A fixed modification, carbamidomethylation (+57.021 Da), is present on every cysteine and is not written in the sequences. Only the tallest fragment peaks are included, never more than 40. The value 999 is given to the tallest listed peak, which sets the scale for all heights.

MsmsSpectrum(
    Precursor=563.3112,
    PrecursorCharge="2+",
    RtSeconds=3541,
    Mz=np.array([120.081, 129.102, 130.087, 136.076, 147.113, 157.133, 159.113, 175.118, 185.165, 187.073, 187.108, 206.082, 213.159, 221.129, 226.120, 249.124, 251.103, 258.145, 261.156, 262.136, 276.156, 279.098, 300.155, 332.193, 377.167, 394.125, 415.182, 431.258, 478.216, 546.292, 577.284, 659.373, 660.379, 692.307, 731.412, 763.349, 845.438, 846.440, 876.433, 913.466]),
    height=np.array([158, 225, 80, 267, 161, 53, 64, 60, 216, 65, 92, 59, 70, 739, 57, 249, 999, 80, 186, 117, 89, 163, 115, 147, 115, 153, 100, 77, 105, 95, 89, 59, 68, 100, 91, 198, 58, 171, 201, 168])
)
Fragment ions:
- y1 +K, 147.113
- y9, 913.466
- b2 +VL, 213.159
- y1-18, 129.102
- y1-17, 130.087
- a2, 185.165
- imm. F, 120.081
Candidate: VLSGSTSFISK (prob. 0.55); alternatively something else (prob. 0.45)
Precursor neutral mass: 1124.608 Da

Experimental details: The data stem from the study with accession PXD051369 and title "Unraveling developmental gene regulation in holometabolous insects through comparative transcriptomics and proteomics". Sample species: Bombyx mori. Sample conditions: material: whole animal; time: pupa, day 3 post-pupation; stage: pupa. Digestion: trypsin. Instrument: Orbitrap Exploris 480; fragmentation: HCD.